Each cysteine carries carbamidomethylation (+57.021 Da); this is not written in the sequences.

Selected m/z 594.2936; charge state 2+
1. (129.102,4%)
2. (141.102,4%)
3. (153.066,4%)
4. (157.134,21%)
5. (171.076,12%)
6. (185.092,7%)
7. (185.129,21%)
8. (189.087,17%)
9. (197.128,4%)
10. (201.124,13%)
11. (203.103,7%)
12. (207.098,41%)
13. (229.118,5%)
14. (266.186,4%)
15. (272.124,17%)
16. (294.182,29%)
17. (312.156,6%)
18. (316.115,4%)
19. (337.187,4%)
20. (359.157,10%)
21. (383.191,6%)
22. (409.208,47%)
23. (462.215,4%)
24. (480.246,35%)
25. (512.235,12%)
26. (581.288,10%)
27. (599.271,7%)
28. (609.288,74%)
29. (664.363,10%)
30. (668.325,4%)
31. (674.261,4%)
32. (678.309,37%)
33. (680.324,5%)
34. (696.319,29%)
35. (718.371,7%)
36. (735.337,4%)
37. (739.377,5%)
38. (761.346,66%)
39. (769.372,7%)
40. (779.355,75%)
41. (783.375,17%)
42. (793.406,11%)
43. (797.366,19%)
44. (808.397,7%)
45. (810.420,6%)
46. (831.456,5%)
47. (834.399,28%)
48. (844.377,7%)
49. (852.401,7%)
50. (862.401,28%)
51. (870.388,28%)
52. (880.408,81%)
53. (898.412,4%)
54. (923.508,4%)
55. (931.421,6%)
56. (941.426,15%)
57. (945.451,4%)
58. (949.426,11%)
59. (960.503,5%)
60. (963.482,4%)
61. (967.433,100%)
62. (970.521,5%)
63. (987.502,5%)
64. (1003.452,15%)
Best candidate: IAPPVDAESTTS
Estimated confidence: 0.90
Modifications: none
Error: +0.8 ppm
Intensity explained: 13%
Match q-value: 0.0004
Measured neutral mass: 1186.573 Da
Order not fixed by the main ion series: I1-A2, P3-A7, S9-T10, T11-S12
Peak assignments: a_2 (157.134), b_2 (185.129), y_2-H2O (189.087), y_2 (207.098), b_7 (664.363), b_8 (793.406), b_10-H2O (963.482), y_10 (1003.452)

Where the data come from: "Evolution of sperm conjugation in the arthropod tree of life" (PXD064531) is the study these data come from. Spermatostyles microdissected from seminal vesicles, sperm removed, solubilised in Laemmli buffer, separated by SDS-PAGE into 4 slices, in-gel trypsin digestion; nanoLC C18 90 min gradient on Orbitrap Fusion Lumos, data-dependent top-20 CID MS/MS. The sample: organism: Cuerna striata; material: spermatostyles (pooled from several males); extract: SDS-PAGE gel slice, in-gel tryptic digest; fraction: gel slice 2. Enzymatic digestion was performed using trypsin. MS/MS acquired on Orbitrap Fusion Lumos.